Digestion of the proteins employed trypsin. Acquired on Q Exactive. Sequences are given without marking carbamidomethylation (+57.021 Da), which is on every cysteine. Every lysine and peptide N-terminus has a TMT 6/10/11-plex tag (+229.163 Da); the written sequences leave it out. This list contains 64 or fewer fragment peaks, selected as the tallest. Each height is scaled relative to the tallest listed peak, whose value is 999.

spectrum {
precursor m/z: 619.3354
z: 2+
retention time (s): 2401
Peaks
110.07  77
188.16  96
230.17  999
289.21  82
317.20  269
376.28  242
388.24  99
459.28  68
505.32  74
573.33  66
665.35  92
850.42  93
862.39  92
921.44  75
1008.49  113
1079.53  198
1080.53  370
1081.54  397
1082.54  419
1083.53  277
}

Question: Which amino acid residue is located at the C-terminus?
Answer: Lysine, symbol K.

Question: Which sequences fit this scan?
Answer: SAANCEK
How sure: 99%

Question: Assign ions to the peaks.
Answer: y1+ (376.28) | y2+ (505.32) | y3+ (665.35) | y5+ (850.42) | b1+ (317.20) | b2+ (388.24) | b3+ (459.28) | b4+ (573.33) | b6+ (862.39) | a1+ (289.21) | whole tag (230.17)

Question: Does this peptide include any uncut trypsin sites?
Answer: No missed sites.

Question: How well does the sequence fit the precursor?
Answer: The m/z calculates to 619.3342, so the error is +2.0 ppm.